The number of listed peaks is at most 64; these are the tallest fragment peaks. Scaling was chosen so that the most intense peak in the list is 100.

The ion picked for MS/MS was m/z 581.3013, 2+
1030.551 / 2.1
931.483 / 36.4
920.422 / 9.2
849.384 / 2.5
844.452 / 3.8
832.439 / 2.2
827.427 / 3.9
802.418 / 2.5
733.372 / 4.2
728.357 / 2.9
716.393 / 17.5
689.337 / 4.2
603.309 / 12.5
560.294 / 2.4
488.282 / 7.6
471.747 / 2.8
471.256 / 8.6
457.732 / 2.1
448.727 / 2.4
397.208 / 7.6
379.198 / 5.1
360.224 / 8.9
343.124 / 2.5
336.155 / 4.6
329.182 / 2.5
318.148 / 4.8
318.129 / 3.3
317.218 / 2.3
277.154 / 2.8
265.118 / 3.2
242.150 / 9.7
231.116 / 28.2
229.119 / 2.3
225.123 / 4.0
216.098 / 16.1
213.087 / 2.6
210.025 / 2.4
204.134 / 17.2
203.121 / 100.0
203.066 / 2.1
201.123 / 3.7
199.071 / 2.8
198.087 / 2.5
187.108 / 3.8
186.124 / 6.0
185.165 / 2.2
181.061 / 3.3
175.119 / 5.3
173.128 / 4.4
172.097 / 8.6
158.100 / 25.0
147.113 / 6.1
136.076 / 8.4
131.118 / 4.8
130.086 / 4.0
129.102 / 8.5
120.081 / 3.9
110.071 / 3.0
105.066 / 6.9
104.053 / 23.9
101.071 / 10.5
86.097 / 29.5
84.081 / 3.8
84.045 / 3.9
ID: MVSQLDQGVGK
Assignment confidence: near certain, 99%
Runners-up: none found
Molecular formula: C48H84N14O17S; Calculated monoisotopic mass: 1160.5860 Da; Intensity explained: 71%; Source protein: Sulfatase N-terminal domain-containing protein (PLOB_00043417, A0ABN8PGX6); Protein's organism: Porites lobata; Neutral mass: 1160.588 Da; Peptide ends: one end was not made by the enzyme; Residues whose order the peaks leave open: G8-V9
Labelled peaks:
mz,ion
203.12,a2
931.48,y9
86.10,Imm-L/I
231.12,b2
104.05,Imm-M
716.39,y7
204.13,y2
216.10,SQ internal
603.31,y6
101.07,Imm-Q
242.15,QL internal
360.22,y4
471.26,y5-NH3
129.10,y1-H2O
488.28,y5
147.11,y1
186.12,y2-H2O
318.15,b3
130.09,y1-NH3
827.43,y8-NH3
84.05,Imm-Q-NH3
84.08,Imm-K-NH3
187.11,y2-NH3
844.45,y8
201.12,LD-CO internal
198.09,SQ-H2O internal
329.18,SQL internal
229.12,LD internal
1030.55,y10
457.73,y9-NH3++

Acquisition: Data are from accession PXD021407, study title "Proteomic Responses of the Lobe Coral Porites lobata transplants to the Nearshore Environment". Species of origin: Porites lobata. Sample conditions: material: coral fragment; extract: host S9 post-mitochondrial protein fraction, tryptic digest. Proteins were subjected to digestion with trypsin. The instrument in this experiment was Q Exactive; ions were fragmented by HCD.